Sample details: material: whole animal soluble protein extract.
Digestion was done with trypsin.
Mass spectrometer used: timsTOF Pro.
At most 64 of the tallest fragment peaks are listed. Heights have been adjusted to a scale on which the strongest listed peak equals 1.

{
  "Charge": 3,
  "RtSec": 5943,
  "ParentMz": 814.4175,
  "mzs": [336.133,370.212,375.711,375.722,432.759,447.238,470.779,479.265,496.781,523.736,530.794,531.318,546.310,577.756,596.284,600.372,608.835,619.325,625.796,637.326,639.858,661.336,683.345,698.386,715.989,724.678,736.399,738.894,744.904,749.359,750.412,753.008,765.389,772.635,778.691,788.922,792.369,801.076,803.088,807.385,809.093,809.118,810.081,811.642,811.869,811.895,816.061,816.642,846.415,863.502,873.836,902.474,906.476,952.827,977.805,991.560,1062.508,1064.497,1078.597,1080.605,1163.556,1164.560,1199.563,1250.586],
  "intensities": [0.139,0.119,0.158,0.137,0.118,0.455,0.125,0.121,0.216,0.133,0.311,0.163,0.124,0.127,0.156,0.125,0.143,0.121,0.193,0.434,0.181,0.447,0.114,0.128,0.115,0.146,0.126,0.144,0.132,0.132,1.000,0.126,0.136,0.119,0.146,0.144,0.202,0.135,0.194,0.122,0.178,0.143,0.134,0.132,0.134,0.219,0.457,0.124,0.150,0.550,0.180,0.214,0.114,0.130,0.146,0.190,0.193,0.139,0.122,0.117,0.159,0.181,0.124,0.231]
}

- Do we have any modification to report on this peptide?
  Yes, this peptide carries carbamidomethylation on C14.

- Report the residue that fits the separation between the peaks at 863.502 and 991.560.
  Observed 128.058, residue mass 128.059, matched to glutamine (Q).

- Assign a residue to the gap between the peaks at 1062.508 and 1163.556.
  The separation is 101.048, consistent with threonine (T) at residue mass 101.048.

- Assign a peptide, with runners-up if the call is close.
  HDLISALIQSLSTC[Carbamidomethyl]QLDVWNK
Confidence: 99%

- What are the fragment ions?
  750.41 b7; 863.50 b8; 447.24 y3; 661.34 y5; 637.33 b6; 530.79 b10-18^2+; 1250.59 y10; 902.47 y7; 625.80 y10^2+; 1062.51 y8; 991.56 b9; 639.86 b12^2+; 1164.56 y9 iso1; 1163.56 y9; 375.71 b7^2+; 546.31 y4; 1078.60 b10; 479.27 b4; 619.33 b6-18

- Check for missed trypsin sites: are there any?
  There are none.

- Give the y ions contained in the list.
  y3, y4, y5, y7, y8, y9 and y10.